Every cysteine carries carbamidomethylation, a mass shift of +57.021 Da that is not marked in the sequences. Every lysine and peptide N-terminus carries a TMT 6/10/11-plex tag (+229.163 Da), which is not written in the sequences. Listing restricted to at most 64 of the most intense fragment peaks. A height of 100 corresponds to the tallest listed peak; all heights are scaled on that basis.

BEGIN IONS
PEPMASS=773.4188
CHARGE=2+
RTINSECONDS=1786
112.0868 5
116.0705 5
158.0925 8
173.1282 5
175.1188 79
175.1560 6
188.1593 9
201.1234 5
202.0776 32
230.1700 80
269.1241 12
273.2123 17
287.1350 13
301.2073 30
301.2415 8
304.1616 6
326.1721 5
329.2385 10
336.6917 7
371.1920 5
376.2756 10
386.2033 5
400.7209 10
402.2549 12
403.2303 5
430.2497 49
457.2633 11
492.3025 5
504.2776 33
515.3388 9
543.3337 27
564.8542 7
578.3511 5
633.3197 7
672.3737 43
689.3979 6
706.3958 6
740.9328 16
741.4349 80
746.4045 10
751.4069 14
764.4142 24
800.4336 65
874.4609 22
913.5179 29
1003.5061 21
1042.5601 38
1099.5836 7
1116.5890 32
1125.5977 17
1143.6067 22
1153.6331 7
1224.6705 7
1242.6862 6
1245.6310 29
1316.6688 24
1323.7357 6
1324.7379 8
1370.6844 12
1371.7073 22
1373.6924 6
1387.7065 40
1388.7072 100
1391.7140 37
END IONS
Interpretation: AELEQLETVER
Est. probability: 99%
Mods: only the fixed ones
Calculated mass: 1544.8249 Da
Mass error: -1.2 ppm
Cleavages seen: 10 of 10
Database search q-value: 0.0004
Neutral mass: 1544.823 Da
Peaks accounted for: whole tag 230.17 | y1 175.12 | b5 800.43 | b2 430.25 | b4 672.37 | b7 1042.56 | y4 504.28 | y9 1116.59 | b1 301.21 | b6 913.52 | y10 1245.63 | b3 543.33 | parent-H2O²⁺ 764.41 | b10 1371.71 | y7 874.46 | b8 1143.61 | y8 1003.51 | a1 273.21 | b8-H2O 1125.60 | y2-NH3 287.14 | a2 402.25 | y6 746.40 | a3 515.34 | y1-NH3 158.09 | b9-H2O 1224.67 | y5 633.32 | y2 304.16 | b9 1242.69 | y3-NH3 386.20 | internal LEQ 371.19 | internal TV 201.12 | y3 403.23 | internal TV-CO 173.13 | imm(R-NH3) 112.09

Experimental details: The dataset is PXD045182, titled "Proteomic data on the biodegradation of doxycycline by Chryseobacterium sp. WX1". Taxon: Chryseobacterium sp. P567. Digestion of the proteins employed trypsin. Instrument: Orbitrap Exploris 480 (fragmentation by HCD).